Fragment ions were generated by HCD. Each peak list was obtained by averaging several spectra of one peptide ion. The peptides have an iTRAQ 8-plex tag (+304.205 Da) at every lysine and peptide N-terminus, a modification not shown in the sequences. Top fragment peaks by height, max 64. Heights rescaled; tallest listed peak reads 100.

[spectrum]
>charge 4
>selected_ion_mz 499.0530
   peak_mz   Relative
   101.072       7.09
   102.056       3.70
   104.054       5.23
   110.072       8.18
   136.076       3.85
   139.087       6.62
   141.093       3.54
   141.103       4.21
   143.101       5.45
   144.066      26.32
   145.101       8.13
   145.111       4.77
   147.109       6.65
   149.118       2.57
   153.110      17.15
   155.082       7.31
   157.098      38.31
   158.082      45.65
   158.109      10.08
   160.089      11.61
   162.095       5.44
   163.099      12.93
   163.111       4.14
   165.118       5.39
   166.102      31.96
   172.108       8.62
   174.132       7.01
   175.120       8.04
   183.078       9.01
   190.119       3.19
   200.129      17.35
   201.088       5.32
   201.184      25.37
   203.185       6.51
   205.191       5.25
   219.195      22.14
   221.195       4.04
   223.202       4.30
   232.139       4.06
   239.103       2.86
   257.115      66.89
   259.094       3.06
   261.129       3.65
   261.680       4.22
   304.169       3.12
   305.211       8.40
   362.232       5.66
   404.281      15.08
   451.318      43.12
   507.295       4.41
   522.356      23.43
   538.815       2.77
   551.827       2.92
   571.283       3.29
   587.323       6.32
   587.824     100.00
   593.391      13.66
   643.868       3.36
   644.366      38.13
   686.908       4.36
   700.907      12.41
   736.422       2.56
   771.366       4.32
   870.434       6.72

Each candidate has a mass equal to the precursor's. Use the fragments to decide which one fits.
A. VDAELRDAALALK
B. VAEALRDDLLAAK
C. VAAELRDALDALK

The answer is B.

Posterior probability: 99%
Fragment ions:
102.06,imm. E
261.68,y2^2
305.21,intact tag
404.28,b1
451.32,y1
522.36,y2
587.82,b8^2
593.39,y3
644.37,b9^2
686.91,y10-17^2
700.91,b10^2
736.42,b11^2